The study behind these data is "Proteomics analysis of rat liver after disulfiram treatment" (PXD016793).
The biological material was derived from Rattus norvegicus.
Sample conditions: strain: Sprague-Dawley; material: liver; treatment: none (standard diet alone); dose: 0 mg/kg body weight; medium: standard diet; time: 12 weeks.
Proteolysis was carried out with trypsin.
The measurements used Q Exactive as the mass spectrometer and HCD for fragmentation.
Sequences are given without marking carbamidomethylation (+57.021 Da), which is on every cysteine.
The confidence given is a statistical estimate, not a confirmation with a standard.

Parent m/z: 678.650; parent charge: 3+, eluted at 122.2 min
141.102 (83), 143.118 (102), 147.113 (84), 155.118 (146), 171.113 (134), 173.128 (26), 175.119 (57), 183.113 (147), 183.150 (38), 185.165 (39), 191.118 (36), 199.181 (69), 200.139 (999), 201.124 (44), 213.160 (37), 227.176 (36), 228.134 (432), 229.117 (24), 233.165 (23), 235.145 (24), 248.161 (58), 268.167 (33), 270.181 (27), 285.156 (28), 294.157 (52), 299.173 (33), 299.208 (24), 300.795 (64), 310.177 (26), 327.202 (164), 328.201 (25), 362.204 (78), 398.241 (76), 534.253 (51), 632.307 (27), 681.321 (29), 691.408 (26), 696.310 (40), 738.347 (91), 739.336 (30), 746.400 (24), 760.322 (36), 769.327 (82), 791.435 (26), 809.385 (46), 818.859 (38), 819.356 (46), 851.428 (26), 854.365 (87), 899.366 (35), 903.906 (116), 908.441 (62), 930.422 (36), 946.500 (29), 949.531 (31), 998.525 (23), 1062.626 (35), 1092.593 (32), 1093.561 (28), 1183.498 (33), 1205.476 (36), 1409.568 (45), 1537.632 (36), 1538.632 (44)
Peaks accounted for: 143.118: int VA-CO, 147.113: y1, 171.113: int VA, 185.165: int IV-CO, 200.139: a2, 213.160: int IV, 228.134: b2, 248.161: y2, 270.181: int VAV, 285.156: int VGAG, 299.173: int AVGA, 299.208: a3, 310.177: b3-NH3, 327.202: b3, 362.204: y3, 398.241: b4, 534.253: y5, 681.321: y6, 738.347: y7, 760.322: y15-H2O 2+, 769.327: y15 2+, 818.859: y16 2+, 819.356: y16 2+ isotope, 851.428: y8, 854.365: y17 2+, 903.906: y18 2+, 908.441: y9, 1183.498: b12, 1205.476: y11, 1409.568: y13, 1537.632: y15, 1538.632: y15 isotope
Interpretation: NIVAVGAGFCDGLGFGDNTK with a sodium ion in place of a proton (+21.982 Da) (unlocalised)
Assignment confidence: 0.90
Competing matches: none
Species: Rattus norvegicus | Measured neutral mass: 2032.928 Da